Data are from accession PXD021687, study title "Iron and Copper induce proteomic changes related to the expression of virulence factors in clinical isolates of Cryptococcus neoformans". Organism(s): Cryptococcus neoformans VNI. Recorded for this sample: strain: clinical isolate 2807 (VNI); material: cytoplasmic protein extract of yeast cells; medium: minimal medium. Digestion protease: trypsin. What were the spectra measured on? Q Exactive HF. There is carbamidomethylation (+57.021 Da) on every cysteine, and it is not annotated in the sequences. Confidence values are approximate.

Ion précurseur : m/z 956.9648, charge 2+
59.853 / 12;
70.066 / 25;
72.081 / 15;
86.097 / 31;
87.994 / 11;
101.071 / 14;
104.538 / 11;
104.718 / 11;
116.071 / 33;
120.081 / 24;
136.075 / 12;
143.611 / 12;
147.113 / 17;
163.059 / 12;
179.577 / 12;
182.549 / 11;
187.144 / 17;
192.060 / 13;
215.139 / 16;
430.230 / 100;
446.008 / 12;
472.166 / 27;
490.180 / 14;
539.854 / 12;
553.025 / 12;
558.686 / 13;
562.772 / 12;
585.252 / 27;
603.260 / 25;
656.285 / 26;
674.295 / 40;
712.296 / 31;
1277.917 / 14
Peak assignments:
y1 147.113
y4 430.230
b5 490.180
b6 603.260
b7 674.295
b5-H2O 472.166
b6-H2O 585.252
b7-H2O 656.285
imm P 70.066
imm L/I 86.097
Candidate peptides:
- ESDTGLAPANLWDIPADK - 0.90
Precursor error: -3.3 ppm
Matched intensity: 49%
Bond coverage: 5 of 17
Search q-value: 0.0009
Source protein: 26S proteasome regulatory subunit 7 homolog (CNAG_07719, J9VQC7)
Protein's organism: Cryptococcus neoformans
Measured neutral mass: 1911.915 Da